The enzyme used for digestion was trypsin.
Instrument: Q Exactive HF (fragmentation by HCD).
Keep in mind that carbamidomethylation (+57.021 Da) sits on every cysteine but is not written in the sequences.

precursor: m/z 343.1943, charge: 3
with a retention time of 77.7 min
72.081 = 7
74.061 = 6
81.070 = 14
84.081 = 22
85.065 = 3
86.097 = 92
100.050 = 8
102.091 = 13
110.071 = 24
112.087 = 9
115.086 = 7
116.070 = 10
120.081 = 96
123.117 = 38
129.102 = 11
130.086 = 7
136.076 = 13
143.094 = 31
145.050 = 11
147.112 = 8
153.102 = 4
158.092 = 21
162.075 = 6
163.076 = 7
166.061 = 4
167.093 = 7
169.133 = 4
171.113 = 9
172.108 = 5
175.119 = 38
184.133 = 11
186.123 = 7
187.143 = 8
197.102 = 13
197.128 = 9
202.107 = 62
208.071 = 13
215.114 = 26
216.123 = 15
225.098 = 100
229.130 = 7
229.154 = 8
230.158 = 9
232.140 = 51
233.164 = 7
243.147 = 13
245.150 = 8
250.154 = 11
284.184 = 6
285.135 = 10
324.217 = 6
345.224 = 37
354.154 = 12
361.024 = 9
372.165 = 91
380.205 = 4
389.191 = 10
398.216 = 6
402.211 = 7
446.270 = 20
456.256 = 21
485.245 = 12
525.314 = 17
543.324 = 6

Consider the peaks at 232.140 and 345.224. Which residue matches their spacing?
Delta = 113.084; match: leucine or isoleucine (L/I) (residue mass 113.084).

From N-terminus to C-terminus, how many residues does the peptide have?
It has 9 residues.

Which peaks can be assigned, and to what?
175.12 -> y1 +R | 232.14 -> y2 +G | 345.22 -> y3 +I | 446.27 -> y4 +T | 543.32 -> y5 +P | 225.10 -> b2 +SH | 372.17 -> b3 +F | 485.25 -> b4 +I | 158.09 -> y1-NH3 | 215.11 -> y2-NH3 | 525.31 -> y5-H2O | 354.15 -> b3-H2O | 197.10 -> a2 | 171.11 -> internal IG | 285.14 -> internal HF | 398.22 -> internal HFI | 74.06 -> immonium T | 86.10 -> immonium L/I | 110.07 -> immonium H | 112.09 -> immonium R-NH3 | 120.08 -> immonium F

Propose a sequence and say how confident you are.
SHFIPTIGR
Conf.: 0.99
Other possibilities: none

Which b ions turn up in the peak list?
b2, b3 and b4.